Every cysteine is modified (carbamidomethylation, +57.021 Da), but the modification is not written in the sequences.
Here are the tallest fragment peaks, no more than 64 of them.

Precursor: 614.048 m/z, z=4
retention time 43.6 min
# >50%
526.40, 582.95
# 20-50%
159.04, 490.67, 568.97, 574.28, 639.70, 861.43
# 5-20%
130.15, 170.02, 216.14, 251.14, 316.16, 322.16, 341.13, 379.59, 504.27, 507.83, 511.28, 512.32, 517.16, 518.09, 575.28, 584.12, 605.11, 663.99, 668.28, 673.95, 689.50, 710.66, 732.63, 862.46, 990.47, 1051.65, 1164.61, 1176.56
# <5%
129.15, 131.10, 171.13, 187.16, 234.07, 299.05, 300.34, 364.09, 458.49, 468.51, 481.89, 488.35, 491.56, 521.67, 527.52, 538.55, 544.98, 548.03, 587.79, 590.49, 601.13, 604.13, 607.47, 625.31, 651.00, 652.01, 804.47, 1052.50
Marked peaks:
y1-H2O 129.15
y1-NH3 130.15
immonium W 159.04
y2 234.07
b2 251.14
b3 322.16
b9²⁺ 490.67
b10²⁺ 526.40
y5 574.28
y5 M+1 575.28
b11²⁺ 582.95
b12²⁺ 639.70
y6 689.50
b13²⁺ 732.63
y7 804.47
y8 861.43
y9 990.47
b10 1051.65
b10 M+1 1052.50
b11 1164.61
y10 1176.56
Call: HLATRGDQTAIIWEGDDPNESK - almost certain, 99%
Modifications: none
Theoretical neutral mass: 2452.1619 Da
Matched intensity: 63%
Backbone bonds with an ion: 12 of 21
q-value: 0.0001
Species: Methylorubrum extorquens
Stretches of unproven order: H1-L2, T4-T9, P18-E20, S21-K22

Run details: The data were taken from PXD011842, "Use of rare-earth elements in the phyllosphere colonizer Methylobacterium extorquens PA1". The material is from Methylorubrum extorquens PA1. The sample: strain: PA1; material: bacterial cells; setting: in planta (Arabidopsis thaliana phyllosphere). The protease used was trypsin. MS2 spectra: HCD, acquired on Orbitrap Fusion. Fragments were measured at unit resolution, so match them within 0.5 m/z.